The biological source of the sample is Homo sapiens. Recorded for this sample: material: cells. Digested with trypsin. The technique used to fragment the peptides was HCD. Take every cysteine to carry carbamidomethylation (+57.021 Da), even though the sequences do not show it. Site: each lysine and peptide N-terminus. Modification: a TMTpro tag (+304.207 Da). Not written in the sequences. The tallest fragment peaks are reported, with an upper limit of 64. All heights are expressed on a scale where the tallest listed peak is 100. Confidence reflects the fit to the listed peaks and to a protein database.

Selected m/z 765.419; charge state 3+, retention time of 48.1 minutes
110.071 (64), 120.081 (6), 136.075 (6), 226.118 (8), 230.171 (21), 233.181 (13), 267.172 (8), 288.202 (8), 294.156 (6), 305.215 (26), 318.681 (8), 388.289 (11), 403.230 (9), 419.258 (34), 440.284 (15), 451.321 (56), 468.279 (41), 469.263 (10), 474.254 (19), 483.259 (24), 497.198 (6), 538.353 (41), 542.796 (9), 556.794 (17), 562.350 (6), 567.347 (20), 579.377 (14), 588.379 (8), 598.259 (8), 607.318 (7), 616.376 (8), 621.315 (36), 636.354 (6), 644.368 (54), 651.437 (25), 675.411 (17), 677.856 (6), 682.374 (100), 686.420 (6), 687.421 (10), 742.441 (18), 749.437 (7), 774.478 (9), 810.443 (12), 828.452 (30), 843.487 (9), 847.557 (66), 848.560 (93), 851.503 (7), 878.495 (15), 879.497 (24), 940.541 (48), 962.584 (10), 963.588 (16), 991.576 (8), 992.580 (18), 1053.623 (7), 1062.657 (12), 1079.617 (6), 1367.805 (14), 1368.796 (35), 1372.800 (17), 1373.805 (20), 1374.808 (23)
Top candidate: NPQPSHFELPTYQK
Conf.: 0.99
Modified residues: only the fixed ones | Theoretical neutral mass: 2293.2352 Da | Intensity explained: 38% | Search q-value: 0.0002 | Protein's organism: Homo sapiens | Precursor neutral mass: 2293.235 Da | Order not shown by the fragments: P2-Q3, P4-S5
Peak annotations:
imm H: 110.071
imm F: 120.081
imm Y: 136.075
intact tag: 305.215
b1: 419.258
y1: 451.321
b6-H2O^2: 474.254
b6^2: 483.259
b7^2: 556.794
y2-NH3: 562.350
y2: 579.377
PSHFE internal: 598.259
a3: 616.376
b8^2: 621.315
b3: 644.368
b9^2: 677.856
y3: 742.441
b5-H2O: 810.443
b5: 828.452
y4: 843.487
y5: 940.541
y6: 1053.623
Looks chimeric with: YVDPVISK [z=2] - y2 538.353, b2 567.347, y3 651.437, b3 682.374, y5 847.557, b5 878.495, y6 962.584, b6 991.576